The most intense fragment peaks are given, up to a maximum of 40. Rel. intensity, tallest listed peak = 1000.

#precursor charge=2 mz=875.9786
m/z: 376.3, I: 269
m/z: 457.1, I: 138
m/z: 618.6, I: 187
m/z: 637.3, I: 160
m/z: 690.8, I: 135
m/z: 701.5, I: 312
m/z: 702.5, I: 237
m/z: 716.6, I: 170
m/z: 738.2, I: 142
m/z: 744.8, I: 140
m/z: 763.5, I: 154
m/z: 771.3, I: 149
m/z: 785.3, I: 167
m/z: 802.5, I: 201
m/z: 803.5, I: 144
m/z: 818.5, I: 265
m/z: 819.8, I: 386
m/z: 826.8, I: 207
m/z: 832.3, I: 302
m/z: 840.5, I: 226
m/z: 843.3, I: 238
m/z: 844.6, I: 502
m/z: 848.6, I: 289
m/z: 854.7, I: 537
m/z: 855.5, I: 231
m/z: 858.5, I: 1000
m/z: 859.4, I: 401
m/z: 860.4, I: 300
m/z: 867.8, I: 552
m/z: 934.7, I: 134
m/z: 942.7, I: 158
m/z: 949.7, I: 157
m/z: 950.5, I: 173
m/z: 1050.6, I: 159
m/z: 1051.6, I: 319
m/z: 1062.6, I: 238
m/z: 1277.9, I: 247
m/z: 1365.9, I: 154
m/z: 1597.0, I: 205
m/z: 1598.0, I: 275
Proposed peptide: [+229.1629]-MNTLEMTPEVK[+229.1629] (98%)
Mods: a TMT 6/10/11-plex tag on the N-terminus and a TMT 6/10/11-plex tag on K11; Theoretical neutral mass: 1749.9411 Da; Error: +0.9 ppm; Bond coverage: 5 of 10; Protein match: Heme oxygenase 1 (Hmox1, P14901); Residues: 186-196; Organism: Mus musculus; Neutral mass: 1749.943 Da; Residues the ladder does not order: M1-L4, P8-V10
Interpreted peaks: y1 376.3, y4 701.5, y5 802.5, y7 1062.6, b5 818.5, b7 1050.6

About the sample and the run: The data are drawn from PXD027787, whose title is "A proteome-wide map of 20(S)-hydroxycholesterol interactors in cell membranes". Organism of origin: Mus musculus. Experimental condition: strain: NIH3T3; material: cell lysate; extract: biotinylated 20(S)-hydroxycholesterol probe pulldown; method: TMT10plex labelling, real-time search. The peptides come from proteins digested with trypsin. The fragments were produced by CID. Fragment m/z values are accurate only to about 0.5.